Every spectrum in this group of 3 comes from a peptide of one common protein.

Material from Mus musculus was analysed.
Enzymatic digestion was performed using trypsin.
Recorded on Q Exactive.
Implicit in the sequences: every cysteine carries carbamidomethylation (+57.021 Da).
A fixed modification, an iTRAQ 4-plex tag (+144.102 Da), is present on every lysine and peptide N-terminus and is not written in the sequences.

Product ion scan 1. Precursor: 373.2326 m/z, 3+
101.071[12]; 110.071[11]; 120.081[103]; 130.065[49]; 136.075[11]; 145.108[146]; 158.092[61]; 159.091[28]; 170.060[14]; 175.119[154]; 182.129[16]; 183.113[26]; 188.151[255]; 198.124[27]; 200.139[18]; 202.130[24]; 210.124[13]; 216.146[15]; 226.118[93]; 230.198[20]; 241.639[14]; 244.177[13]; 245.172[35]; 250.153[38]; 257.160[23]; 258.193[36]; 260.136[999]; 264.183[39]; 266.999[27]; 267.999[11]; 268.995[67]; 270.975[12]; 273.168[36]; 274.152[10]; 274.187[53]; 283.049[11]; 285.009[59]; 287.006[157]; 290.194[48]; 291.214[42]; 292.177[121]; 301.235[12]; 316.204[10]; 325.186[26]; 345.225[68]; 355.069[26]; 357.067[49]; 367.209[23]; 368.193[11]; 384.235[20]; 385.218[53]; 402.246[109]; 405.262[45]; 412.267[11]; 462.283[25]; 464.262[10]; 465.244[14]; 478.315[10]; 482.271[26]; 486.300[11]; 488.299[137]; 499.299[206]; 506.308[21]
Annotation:
101.071	Imm-Q
120.081	Imm-F
145.108	tag ion
158.092	y1-17
175.119	y1
241.639	y4-17^2+
250.153	y4^2+
257.160	y2-17
264.183	a1
274.187	y2
292.177	b1
325.186	int PQV
384.235	y3-18
385.218	y3-17
402.246	y3
405.262	b2
478.315	a3
482.271	y4-17
488.299	b3-18
499.299	y4
506.308	b3
Candidate: FLTLPQVR
Estimated confidence: 0.99

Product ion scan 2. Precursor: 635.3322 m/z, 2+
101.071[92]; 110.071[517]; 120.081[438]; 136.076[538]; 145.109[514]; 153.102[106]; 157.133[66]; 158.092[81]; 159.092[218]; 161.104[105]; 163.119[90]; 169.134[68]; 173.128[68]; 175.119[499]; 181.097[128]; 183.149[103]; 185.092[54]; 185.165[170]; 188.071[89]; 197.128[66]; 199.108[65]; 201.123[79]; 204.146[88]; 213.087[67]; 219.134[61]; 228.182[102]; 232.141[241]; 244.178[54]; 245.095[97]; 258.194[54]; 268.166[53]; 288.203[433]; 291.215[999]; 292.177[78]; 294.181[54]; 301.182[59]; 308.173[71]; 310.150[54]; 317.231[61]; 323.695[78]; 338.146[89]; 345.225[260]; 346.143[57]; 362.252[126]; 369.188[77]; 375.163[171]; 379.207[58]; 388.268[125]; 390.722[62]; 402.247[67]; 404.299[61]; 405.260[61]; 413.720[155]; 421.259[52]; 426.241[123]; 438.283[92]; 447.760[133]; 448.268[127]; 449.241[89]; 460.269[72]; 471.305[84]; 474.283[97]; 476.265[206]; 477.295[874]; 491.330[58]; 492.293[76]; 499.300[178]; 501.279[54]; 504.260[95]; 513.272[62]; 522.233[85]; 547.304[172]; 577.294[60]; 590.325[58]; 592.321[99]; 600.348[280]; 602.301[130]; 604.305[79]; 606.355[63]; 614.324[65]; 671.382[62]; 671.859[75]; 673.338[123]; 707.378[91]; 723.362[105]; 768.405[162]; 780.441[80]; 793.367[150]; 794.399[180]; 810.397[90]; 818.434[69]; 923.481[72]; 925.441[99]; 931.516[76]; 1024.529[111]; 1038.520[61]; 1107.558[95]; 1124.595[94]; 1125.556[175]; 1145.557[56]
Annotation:
145.109	tag ion
159.092	Imm-W
204.146	a1
232.141	b1
291.215	y1
317.231	a2
345.225	b2
448.268	a3
460.269	y2-17
476.265	b3
477.295	y2
547.304	b4
592.321	y3
723.362	y4
793.367	b6
794.399	y5
925.441	y6
1038.520	y7
Candidate: SLMAMDWK
Estimated confidence: 0.99

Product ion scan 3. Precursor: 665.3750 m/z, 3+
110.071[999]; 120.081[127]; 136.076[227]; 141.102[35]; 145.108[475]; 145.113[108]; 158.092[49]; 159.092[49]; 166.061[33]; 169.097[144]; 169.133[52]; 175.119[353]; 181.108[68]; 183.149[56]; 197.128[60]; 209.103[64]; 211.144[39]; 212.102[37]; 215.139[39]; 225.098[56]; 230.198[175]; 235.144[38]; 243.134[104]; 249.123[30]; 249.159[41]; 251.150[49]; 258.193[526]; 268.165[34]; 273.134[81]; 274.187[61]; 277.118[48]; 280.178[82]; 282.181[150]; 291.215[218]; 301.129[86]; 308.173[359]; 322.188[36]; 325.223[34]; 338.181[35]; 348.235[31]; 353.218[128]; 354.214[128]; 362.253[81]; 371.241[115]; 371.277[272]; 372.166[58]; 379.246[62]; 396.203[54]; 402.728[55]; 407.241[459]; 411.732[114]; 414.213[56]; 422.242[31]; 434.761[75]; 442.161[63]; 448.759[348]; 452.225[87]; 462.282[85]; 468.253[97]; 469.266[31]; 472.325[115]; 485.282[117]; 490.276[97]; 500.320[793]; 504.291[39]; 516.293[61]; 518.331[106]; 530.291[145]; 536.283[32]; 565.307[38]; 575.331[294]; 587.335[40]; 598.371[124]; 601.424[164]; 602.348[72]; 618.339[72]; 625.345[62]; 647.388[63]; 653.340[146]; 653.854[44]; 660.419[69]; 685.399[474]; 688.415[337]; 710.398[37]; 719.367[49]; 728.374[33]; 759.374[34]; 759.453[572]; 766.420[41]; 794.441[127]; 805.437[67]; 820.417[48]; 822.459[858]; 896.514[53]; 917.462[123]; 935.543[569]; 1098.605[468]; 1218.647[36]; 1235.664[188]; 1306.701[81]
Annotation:
110.071	Imm-H
136.076	Imm-Y
141.102	int PA-28
145.108	tag ion
158.092	y1-17
169.097	int PA
169.133	int VP-28
175.119	y1
181.108	int AH-28
197.128	int VP
209.103	int AH
212.102	int NP
225.098	int HS
251.150	int IH
268.165	int VPA
273.134	int HY-28
274.187	y2
280.178	a1
282.181	int PAL
301.129	int HY
308.173	b1
322.188	int LAH
338.181	int IHS
353.218	int PALA
354.214	y3-17
371.241	y3
372.166	int AHY
379.246	a2
402.728	y7-18^2+
407.241	b2
411.732	y7^2+
414.213	int HYI
448.759	b7^2+
452.225	int HSLN
468.253	y4-17
485.282	y4
490.276	int PALAH
504.291	b3
530.291	b8^2+
575.331	b4
598.371	y5
618.339	y10^2+
653.340	int PALAHY
653.854	y11^2+
660.419	a5
685.399	y6
688.415	b5
710.398	y12^2+
759.453	b6
794.441	y14^2+
805.437	y7-17
822.459	y7
896.514	b7
935.543	y8
1098.605	y9
1218.647	y10-17
1235.664	y10
1306.701	y11
Candidate: YVPALAHYIHSLNPVR
Estimated confidence: 0.99

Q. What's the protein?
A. Probable serine carboxypeptidase CPVL (Cpvl, Q9D3S9).

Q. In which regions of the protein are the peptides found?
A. YVPALAHYIHSLNPVR (211-226), FLTLPQVR (334-341), SLMAMDWK (401-408).

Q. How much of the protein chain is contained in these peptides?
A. 7% coverage, from 32 of 478 residues.